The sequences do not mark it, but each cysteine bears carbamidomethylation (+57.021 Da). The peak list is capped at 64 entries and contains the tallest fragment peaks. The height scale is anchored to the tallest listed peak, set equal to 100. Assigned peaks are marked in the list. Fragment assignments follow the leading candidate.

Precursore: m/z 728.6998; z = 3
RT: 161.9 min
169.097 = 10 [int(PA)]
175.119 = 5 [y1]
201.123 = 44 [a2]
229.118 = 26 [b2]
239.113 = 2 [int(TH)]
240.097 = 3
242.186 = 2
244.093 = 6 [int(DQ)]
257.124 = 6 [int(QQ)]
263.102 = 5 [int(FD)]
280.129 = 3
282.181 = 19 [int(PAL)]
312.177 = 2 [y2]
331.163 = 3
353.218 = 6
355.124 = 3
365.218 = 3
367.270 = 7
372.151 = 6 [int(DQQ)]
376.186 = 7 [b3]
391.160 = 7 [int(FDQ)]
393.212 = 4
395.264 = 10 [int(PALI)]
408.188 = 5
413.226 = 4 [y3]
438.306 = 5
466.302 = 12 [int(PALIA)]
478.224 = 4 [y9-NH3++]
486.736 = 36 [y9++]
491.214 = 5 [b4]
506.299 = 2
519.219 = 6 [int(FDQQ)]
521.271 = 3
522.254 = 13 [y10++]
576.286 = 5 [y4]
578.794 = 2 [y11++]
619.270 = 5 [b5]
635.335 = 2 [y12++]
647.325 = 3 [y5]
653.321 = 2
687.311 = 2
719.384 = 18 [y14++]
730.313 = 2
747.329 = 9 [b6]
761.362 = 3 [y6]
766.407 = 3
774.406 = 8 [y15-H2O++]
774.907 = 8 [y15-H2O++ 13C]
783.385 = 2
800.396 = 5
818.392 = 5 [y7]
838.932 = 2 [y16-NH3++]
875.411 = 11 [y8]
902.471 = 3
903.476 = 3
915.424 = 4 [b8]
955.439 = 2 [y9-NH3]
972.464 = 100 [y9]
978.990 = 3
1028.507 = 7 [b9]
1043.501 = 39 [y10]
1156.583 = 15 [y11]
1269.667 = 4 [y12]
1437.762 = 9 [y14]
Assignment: DLFDQQPALIAPGGNAYTHR
Posterior probability: 99%
Modified residues: none
Elemental formula: C97H146N28O30
Calculated mass: 2183.0760 Da
Intensity explained: 87%
Bond coverage: 17 of 19
Precursor neutral mass: 2183.078 Da

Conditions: Proteolysis was carried out with trypsin. Spectra were acquired by HCD fragmentation; the instrument was Q Exactive.